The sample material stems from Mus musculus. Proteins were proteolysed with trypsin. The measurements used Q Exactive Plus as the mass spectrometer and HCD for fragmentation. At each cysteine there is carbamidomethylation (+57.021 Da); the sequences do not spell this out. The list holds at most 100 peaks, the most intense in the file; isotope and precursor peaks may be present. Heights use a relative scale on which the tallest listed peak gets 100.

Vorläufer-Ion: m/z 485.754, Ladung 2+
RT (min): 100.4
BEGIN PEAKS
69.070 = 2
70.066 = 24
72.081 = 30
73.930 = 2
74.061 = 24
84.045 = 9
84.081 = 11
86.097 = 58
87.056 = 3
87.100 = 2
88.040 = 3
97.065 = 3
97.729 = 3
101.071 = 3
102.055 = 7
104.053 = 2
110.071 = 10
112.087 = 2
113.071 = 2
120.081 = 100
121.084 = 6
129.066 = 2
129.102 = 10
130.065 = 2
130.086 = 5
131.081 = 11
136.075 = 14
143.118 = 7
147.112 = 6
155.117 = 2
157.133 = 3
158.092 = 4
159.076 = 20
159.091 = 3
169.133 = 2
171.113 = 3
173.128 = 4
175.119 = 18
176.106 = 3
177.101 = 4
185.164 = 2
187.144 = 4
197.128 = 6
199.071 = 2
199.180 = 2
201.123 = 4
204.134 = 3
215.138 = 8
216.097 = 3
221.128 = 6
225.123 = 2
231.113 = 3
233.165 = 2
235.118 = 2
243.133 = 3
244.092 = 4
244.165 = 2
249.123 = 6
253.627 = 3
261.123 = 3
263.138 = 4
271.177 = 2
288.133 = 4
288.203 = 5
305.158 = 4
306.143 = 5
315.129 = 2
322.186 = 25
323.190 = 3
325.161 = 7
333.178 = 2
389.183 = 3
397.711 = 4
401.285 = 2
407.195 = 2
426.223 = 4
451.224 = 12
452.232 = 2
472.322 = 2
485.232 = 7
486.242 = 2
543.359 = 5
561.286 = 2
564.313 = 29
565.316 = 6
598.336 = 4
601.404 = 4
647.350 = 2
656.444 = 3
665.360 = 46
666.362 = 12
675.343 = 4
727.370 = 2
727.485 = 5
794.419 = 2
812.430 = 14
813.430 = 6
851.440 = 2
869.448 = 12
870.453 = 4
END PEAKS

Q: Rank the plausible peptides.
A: TGFTLEFR
Conf.: 99%

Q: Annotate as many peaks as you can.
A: 120.081 imm. F | 86.097 imm. L/I | 665.360 y5 | 564.313 y4 | 322.186 y2 | 74.061 a1 | 159.076 b2 | 175.119 y1 | 812.430 y6 | 451.224 y3 | 666.362 y5 13C | 869.448 y7 | 131.081 a2 | 84.045 imm. E-H2O | 215.138 internal TL | 102.055 imm. E | 565.316 y4 13C | 221.128 internal FT-CO | 121.084 imm. F 13C | 197.128 internal TL-H2O | 813.430 y6 13C | 249.123 internal FT | 306.143 b3 | 187.144 internal TL-CO | 305.158 y2-NH3 | 870.453 y7 13C | 158.092 y1-NH3 | 288.133 b3-H2O | 426.223 y7-H2O++ | 397.711 y6-H2O++ | 243.133 internal LE | 389.183 b4-H2O | 323.190 y2 13C | 231.113 internal FT-H2O | 87.100 imm. L/I 13C | 647.350 y5-H2O | 794.419 y6-H2O | 452.232 y3 13C | 333.178 y5++ | 851.440 y7-H2O | 225.123 internal LE-H2O | 407.195 b4 | 112.087 imm. R-NH3